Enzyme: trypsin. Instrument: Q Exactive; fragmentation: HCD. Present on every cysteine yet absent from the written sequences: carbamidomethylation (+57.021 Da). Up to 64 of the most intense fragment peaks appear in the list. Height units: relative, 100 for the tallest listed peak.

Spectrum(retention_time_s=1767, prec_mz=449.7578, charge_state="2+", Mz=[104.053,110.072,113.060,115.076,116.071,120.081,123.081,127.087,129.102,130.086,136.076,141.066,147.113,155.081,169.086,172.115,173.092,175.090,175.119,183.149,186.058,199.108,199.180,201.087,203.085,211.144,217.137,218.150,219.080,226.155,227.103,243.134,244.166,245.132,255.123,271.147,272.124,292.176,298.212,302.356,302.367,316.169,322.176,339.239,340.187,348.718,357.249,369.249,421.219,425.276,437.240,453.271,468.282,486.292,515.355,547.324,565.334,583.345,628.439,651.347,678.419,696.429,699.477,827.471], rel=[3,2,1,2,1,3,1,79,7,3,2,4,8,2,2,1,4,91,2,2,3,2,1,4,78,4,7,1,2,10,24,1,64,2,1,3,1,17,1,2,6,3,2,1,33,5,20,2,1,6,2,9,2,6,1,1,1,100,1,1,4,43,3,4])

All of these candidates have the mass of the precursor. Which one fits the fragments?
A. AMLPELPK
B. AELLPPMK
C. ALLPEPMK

(A)

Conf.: confident, 99%
Assignments:
y5 583.345
a2 175.090
b2 203.085
y2 244.166
y6 696.429
internal-LPE 340.187
internal-PE 227.103
y3 357.249
y5 2+ 292.176
y2-H2O 226.155
internal-LPEL 453.271
y1 147.113
y1-H2O 129.102
internal-ML-CO 217.137
y4 486.292
y6 2+ 348.718
internal-LP 211.144
y6-H2O 678.419
y7 827.471
b3 316.169
y1-NH3 130.086
immonium M 104.053
internal-LP-CO 183.149
internal-PE-CO 199.108
internal-LPE-H2O 322.176
y4-H2O 468.282
internal-ML 245.132
internal-PELP 437.240
internal-EL 243.134
y3-H2O 339.239
y5-H2O 565.334